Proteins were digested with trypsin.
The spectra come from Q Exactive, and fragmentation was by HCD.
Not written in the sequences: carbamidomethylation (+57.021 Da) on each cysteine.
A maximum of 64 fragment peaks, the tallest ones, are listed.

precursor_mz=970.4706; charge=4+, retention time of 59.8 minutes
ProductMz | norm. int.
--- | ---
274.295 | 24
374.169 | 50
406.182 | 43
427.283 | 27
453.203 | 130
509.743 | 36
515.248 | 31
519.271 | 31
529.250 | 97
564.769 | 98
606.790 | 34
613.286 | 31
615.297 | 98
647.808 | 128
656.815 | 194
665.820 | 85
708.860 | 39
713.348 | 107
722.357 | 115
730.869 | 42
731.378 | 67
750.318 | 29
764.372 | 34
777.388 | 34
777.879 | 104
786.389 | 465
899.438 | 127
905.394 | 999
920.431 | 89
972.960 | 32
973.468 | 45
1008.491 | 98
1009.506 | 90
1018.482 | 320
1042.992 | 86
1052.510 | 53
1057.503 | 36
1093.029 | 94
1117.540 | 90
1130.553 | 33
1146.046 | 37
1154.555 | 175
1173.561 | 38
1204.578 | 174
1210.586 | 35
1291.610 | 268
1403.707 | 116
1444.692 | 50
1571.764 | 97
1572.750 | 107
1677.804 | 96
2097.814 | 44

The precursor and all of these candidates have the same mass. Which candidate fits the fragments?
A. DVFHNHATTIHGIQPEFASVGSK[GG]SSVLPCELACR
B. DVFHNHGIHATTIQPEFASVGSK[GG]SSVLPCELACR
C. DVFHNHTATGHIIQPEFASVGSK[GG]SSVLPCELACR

B, peptide DVFHNHGIHATTIQPEFASVGSK[GG]SSVLPCELACR.

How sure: confident
What each peak is: y7+ = 905.394, b14++ = 786.389, y8+ = 1018.482, y11+ = 1291.610, b12-H2O++ = 656.815, y20++ = 1154.555, y10+ = 1204.578, y7++ = 453.203, b16++ = 899.438, b13++ = 722.357, b13-H2O++ = 713.348, b14-NH3++ = 777.879, b18++ = 1008.491, b11++ = 615.297, b10++ = 564.769, b9++ = 529.250, b14+ = 1571.764, y14+ = 1677.804, b20-NH3++ = 1093.029, y9+ = 1117.540, b8+ = 920.431, b19-H2O++ = 1042.992, b12++ = 665.820, int(PEF) = 374.169, b17++ isotope = 973.468, y3+ = 406.182, b22++ = 1173.561, y20-NH3++ = 1146.046, y8++ = 509.743, b9+ = 1057.503, b14-H2O++ = 777.388, b11-NH3++ = 606.790, b17++ = 972.960, y4+ = 519.271, b6+ = 750.318